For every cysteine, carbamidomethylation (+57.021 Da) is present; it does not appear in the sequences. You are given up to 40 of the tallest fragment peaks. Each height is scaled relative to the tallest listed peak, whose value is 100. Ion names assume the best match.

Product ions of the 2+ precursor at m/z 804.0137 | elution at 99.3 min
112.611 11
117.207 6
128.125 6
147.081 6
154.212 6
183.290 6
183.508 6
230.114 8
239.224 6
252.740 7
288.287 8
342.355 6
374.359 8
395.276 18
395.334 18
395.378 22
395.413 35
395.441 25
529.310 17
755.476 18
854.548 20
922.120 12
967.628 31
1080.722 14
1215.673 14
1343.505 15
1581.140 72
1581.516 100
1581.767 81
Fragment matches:
| m/z | ion |
|---|---|
| 529.310 | y5 |
| 755.476 | y7 |
| 854.548 | y8 |
| 967.628 | y9 |
| 1080.722 | y10 |
Match: LAITQLLVLLGSPIR
Probability correct: 0.90
Calculated mass: 1606.0182 Da
Mass error: -3.3 ppm
Matched intensity: 17%
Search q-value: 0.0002
Protein match: LLGL domain-containing protein (A0A5K4FD99)
Protein positions: 672-686
Organism: Schistosoma mansoni
Precursor neutral mass: 1606.013 Da

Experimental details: The analysed material came from Schistosoma mansoni. The sample: material: esophageal fragment of adult worm; time: adult, 45 days after mouse infection. Protease for the digest: trypsin. Instrument of acquisition: Q Exactive HF.